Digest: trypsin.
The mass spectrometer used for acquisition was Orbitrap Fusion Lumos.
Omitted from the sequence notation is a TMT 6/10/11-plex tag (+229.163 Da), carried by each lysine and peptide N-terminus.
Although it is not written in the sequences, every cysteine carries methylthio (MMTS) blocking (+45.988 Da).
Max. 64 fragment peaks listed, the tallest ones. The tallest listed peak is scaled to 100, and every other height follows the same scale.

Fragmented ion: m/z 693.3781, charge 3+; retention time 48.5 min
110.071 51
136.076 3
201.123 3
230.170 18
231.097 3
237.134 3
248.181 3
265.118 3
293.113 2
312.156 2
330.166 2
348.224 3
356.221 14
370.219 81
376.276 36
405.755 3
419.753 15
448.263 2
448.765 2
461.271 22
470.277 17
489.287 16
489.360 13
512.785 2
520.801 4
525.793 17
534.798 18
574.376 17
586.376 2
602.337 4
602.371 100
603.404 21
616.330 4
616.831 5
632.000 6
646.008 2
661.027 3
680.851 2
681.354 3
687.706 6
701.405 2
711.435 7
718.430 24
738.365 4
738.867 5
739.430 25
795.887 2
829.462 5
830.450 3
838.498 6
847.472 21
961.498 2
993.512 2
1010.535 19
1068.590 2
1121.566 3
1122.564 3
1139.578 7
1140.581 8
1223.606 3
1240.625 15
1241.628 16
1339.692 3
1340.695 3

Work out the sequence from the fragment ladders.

The 3+ precursor at m/z 693.3781 corresponds to a neutral mass of 2077.112 Da.

Stepping through the y ions from the C-terminus, beginning from water plus a proton (19.018):
y1 376.276: +357.258 = K(+229.16)
y2 489.360: +113.084 = L/I
y3 603.404: +114.044 = N
y4 718.430: +115.026 = D
y5 847.472: +129.042 = E
y6 1010.535: +163.063 = Y
y7 1139.578: +129.043 = E
y8 1240.625: +101.047 = T
y9 1339.692: +99.067 = V
Subtract the last y ion from the whole peptide (MH+): 738.43 = an unresolved gap

b fragments, read from the N-terminus, starting with one proton (1.007):
b ion 489.287: +488.280 = a mass that would fit M + Q, after taking off the terminal +229.16
b ion 602.371: +113.084 = L/I
b ion 739.430: +137.059 = H
b ion 838.498: +99.068 = V
b ion 1068.590: +230.092 = a mass that would fit E + T, or M + V

Sequence with mass gaps: {488.280}LHVTEYEDNLK. L stands for leucine or isoleucine, which have the same mass.

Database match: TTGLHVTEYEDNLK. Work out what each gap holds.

488.280 Da is [TMT6plex]-TTG, whose residues add up to 488.280.
Its calculated mass is 2077.110 Da, and the precursor gives 2077.112.

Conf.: 0.99
Peak labels: 110.071 = imm H, 136.076 = imm Y, 201.123 = internal VT, 230.170 = whole tag, 231.097 = internal TE, 237.134 = internal HV, 265.118 = internal EY-CO, 293.113 = internal EY, 312.156 = internal VTE-H2O, 330.166 = internal VTE, 370.219 = b5++, 376.276 = y1, 419.753 = b6++, 461.271 = b7-H2O++, 470.277 = b7++, 489.287 = b3, 489.360 = y2, 525.793 = b8-H2O++, 534.798 = b8++, 574.376 = a4, 586.376 = y3-NH3, 602.371 = b4, 603.404 = y3, 616.330 = b9++, 616.831 = b9++ isotope, 680.851 = b10++, 681.354 = b10++ isotope, 687.706 = parent-NH3+++, 701.405 = y4-NH3, 711.435 = a5, 718.430 = y4, 738.365 = b11++, 738.867 = b11++ isotope, 739.430 = b5, 829.462 = y5-H2O, 830.450 = y5-NH3, 838.498 = b6, 847.472 = y5, 993.512 = y6-NH3, 1010.535 = y6, 1068.590 = b8, 1121.566 = y7-H2O, 1122.564 = y7-H2O isotope, 1139.578 = y7, 1140.581 = y7 isotope, 1223.606 = y8-NH3, 1240.625 = y8, 1241.628 = y8 isotope, 1339.692 = y9, 1340.695 = y9 isotope